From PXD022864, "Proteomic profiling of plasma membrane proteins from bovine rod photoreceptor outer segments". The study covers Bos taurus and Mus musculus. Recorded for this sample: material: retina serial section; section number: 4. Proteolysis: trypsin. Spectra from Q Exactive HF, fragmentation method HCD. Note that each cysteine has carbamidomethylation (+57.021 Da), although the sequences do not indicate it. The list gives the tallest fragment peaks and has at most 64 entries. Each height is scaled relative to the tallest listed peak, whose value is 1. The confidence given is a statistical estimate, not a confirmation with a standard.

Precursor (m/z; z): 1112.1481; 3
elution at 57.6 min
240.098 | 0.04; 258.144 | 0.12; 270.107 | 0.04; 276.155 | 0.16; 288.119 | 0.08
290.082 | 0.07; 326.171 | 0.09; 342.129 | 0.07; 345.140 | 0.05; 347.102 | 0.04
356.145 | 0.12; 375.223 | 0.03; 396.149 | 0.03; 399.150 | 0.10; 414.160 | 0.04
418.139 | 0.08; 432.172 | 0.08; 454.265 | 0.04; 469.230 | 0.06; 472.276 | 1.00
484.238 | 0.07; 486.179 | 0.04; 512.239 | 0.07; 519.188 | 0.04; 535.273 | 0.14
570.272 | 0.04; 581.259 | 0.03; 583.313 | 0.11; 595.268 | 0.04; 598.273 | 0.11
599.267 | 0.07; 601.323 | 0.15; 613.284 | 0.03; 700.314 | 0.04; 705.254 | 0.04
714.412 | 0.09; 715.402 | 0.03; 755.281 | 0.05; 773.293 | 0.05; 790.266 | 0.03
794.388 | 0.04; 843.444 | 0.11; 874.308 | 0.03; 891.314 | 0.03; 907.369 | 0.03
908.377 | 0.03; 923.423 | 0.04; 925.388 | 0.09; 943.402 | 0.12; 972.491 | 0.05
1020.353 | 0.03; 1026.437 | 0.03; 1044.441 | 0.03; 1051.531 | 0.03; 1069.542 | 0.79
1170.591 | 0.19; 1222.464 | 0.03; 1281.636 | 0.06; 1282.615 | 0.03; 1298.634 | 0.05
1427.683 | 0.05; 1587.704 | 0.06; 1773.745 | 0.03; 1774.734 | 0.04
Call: GSAESPDEGITTTEGEGECEQTPEELEPVEK
Match probability: 99%
PTMs: only the fixed ones | Chemical formula: C135H212N34O62S | Monoisotopic mass: 3333.4202 Da | Intensity explained: 83% | Cleavages seen: 17 of 30 | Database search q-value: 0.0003 | Protein match: Microtubule-associated protein 1B (Map1b, P14873) | Position in protein: 884-914 | Order taken from the database: G1-E4, P6-E8, G9-I10, T12-E18, E30-K31
Interpreted peaks:
| m/z | ion |
|---|---|
| 472.276 | y4 |
| 1069.542 | y9 |
| 1170.591 | y10 |
| 276.155 | y2 |
| 601.323 | y5 |
| 535.273 | y9^2 |
| 258.144 | y2-H2O |
| 356.145 | int(PEE) |
| 943.402 | b10 |
| 843.444 | y7 |
| 598.273 | int(PEELE) |
| 583.313 | y5-H2O |
| 399.150 | int(PDEG) |
| 714.412 | y6 |
| 925.388 | b10-H2O |
| 326.171 | int(EPV) |
| 432.172 | b5 |
| 288.119 | int(SAE) |
| 418.139 | int(CEQ) |
| 342.129 | int(PDE) |
| 290.082 | int(EC) |
| 1281.636 | y11-NH3 |
| 469.230 | int(PEEL) |
| 1587.704 | y13 |
| 773.293 | b8 |
| 972.491 | y8 |
| 1298.634 | y11 |
| 345.140 | b4 |
| 1427.683 | y12 |
| 755.281 | b8-H2O |
| 347.102 | int(GEC) |
| 414.160 | b5-H2O |
| 270.107 | int(SAE-H2O) |
| 519.188 | int(CEQT) |
| 454.265 | y4-H2O |
| 1044.441 | b11 |
| 613.284 | int(PDEGIT) |
| 1026.437 | b11-H2O |
| 375.223 | y3 |
| 1051.531 | y9-H2O |